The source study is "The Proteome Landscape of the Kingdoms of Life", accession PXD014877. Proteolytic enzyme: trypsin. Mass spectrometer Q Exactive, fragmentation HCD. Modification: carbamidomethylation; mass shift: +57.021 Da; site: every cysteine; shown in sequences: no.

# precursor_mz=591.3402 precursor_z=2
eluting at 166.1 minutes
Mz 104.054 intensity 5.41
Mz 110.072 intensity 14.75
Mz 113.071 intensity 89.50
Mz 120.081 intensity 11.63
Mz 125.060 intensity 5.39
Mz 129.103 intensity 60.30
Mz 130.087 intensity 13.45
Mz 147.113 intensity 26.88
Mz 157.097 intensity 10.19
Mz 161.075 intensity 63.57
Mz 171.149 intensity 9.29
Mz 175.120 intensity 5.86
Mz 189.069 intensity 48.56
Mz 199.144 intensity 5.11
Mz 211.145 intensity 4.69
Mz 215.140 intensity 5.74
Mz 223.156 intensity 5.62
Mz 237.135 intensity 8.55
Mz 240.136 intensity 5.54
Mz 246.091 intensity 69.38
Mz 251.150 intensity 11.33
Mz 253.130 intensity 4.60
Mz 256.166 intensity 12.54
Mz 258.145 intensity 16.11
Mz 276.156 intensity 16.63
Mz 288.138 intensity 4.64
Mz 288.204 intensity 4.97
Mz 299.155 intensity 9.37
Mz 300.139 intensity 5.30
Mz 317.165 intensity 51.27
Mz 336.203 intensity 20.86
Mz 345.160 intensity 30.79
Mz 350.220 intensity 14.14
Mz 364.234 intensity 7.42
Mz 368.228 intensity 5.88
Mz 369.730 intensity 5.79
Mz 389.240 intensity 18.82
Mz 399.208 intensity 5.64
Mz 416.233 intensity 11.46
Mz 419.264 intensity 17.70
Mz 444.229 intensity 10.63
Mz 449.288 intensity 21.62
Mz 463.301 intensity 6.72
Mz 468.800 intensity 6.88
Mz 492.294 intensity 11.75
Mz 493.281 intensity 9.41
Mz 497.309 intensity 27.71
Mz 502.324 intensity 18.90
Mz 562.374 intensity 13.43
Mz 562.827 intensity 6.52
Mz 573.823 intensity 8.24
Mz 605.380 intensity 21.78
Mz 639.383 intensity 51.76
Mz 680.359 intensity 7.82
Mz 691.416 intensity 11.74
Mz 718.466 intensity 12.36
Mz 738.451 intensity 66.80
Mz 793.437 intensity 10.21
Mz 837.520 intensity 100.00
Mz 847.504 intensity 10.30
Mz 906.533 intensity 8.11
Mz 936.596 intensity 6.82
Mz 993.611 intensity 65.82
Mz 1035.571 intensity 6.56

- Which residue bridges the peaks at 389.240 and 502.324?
  Spacing 113.084 -> leucine or isoleucine (L/I), residue mass 113.084.

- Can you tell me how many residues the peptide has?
  11 amino acid residues.

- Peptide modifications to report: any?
  Modifications to report: none.

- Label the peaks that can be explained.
  104.054: M immonium; 110.072: H immonium; 129.103: y1-H2O; 130.087: y1-NH3; 147.113: y1; 157.097: int GV; 161.075: a2; 171.149: int VV-CO; 189.069: b2; 199.144: int VV; 223.156: int HI-CO; 237.135: int VH; 246.091: b3; 251.150: int HI; 256.166: int GVV; 258.145: y2-H2O; 276.156: y2; 288.138: int MGV; 317.165: a4; 336.203: int VVH; 345.160: b4; 350.220: int VHI; 364.234: int HII; 369.730: y6++; 389.240: y3; 416.233: a5; 419.264: y7++; 444.229: b5; 449.288: int VVHI; 463.301: int VHII; 468.800: y8++; 493.281: int HIIE; 497.309: y9++; 502.324: y4; 562.827: y10++; 639.383: y5; 680.359: b7; 738.451: y6; 793.437: b8; 837.520: y7; 906.533: b9; 936.596: y8; 993.611: y9; 1035.571: b10

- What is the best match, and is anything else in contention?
    GMGVVVHIIEK (99%)